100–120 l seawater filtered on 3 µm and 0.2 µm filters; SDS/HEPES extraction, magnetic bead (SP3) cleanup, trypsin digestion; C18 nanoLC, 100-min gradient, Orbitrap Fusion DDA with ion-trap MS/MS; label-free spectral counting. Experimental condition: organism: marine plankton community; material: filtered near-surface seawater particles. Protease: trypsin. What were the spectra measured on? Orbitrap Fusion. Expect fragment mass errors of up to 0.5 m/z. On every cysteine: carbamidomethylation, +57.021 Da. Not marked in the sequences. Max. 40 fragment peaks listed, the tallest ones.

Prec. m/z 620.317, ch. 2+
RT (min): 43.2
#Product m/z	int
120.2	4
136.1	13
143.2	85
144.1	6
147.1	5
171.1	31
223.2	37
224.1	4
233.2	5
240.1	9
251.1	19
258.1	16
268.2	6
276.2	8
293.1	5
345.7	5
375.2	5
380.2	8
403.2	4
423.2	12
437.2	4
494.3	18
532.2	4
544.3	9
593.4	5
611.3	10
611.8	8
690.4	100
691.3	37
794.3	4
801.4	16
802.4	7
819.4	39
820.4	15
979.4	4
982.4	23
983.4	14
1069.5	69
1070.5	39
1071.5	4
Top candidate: GISYEPVAFEK
Confidence: near certain, 99%
Modifications: none; Chemical formula: C58H86N12O18; Theoretical neutral mass: 1238.6183 Da; Intensity explained: 81%; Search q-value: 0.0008
Explained peaks:
120.2: immonium F
136.1: immonium Y
143.2: a2
147.1: y1
171.1: b2
240.1: b3-H2O
258.1: b3
276.2: y2
345.7: y6++
403.2: b4-H2O
423.2: y3
494.3: y4
532.2: b5-H2O
593.4: y5
611.3: precursor-H2O++
690.4: y6
691.3: y6 isotope
801.4: y7-H2O
819.4: y7
820.4: y7 isotope
982.4: y8
983.4: y8 isotope
1069.5: y9
1070.5: y9 isotope